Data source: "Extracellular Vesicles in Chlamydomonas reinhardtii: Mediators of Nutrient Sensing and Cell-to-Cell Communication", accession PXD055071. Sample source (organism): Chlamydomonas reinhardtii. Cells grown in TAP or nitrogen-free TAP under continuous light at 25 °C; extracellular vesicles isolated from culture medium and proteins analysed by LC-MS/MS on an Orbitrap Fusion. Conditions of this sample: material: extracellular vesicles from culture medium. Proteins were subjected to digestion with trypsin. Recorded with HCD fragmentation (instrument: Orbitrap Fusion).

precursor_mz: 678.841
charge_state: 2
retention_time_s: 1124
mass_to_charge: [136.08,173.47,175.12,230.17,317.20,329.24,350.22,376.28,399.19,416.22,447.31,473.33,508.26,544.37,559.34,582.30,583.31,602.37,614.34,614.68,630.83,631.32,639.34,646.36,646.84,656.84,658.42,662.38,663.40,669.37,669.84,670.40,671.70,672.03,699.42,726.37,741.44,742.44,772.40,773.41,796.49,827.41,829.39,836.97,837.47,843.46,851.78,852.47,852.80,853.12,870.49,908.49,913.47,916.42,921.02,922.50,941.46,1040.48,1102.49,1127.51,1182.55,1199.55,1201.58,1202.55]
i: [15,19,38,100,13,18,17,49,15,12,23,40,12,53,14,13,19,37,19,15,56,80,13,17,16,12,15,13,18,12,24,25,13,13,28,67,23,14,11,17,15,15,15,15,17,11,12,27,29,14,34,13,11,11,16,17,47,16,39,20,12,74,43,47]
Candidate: [+229.1629]-SFFDTNPSGR 98%
Modifications: a TMT 6/10/11-plex tag on the N-terminus | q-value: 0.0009 | Protein's organism: Chlamydomonas reinhardtii
Labelled peaks: y1 (175.12), whole tag (230.17), b1 (317.20), y4-17 (399.19), y4 (416.22), y6 (631.32), precursor-18^2 (669.84), b4 (726.37), b5 (827.41), b6 (941.46), y9 (1040.48), b9 (1182.55)